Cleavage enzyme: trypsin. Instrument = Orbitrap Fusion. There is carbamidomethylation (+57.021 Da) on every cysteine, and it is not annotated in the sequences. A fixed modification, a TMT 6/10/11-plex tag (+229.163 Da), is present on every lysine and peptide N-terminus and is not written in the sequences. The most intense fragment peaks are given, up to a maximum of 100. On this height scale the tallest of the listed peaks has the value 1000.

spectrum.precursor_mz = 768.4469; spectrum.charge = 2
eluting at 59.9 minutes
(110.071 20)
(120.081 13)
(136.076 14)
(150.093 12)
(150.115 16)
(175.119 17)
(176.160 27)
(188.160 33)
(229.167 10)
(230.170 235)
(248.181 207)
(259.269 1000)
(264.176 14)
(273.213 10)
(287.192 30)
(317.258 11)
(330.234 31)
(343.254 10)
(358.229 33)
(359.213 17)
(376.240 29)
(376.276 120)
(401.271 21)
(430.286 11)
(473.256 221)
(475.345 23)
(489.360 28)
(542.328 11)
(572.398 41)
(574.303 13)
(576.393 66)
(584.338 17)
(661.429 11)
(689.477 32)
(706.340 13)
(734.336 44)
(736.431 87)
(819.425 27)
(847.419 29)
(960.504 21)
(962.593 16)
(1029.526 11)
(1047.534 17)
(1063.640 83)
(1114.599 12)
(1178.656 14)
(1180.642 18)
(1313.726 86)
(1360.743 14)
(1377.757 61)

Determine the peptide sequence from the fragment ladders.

The precursor is at m/z 768.4469, its charge is 2+, and its neutral mass is 1534.879 Da.

y fragments, read from the C-terminus, starting with one water and one proton (19.018):
y1 376.276: +357.258 = K(+229.16)
y2 489.360: +113.084 = L/I
y3 576.393: +87.033 = S
y4 689.477: +113.084 = L/I
y6 962.593: +273.116 = a mass that would fit C(+57.02) + L/I, or S + W
y7 1063.640: +101.047 = T
y8 1178.656: +115.016 = a mass that would fit D
Taking the last y ion from MH+ leaves 357.23 = a mass that would fit Q, or A + G, after taking off the terminal +229.16

b series | from N-terminus | start H+ (1.007):
b1 287.192: +286.185 = G with the terminal +229.16
b2 358.229: +71.037 = A
b3 473.256: +115.027 = a mass that would fit D
b4 574.303: +101.047 = T
b5 734.336: +160.033 = C(+57.02)
b6 847.419: +113.083 = L/I
b7 960.504: +113.085 = L/I
b8 1047.534: +87.030 = S
Subtracting water and the last b ion from MH+: 470.34 = a mass that would fit K(+229.16) + L/I

Combined: GA[115.027]TCLLSLK. These steps give only the mass of each gap. Mass does not tell L from I, so L stands for either.

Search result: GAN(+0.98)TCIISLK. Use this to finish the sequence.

- N(+0.98): calculated 115.027, observed 115.027
Whole peptide: calculated 1534.879 Da, measured 1534.879.

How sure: 99%
Fragment matches: 230.17 [intact tag], 287.19 [b1], 330.23 [a2], 358.23 [b2], 376.28 [y1], 473.26 [b3], 489.36 [y2], 574.30 [b4], 576.39 [y3], 689.48 [y4], 706.34 [a5], 734.34 [b5], 819.43 [a6], 847.42 [b6], 960.50 [b7], 962.59 [y6], 1029.53 [b8-H2O], 1047.53 [b8], 1063.64 [y7], 1178.66 [y8]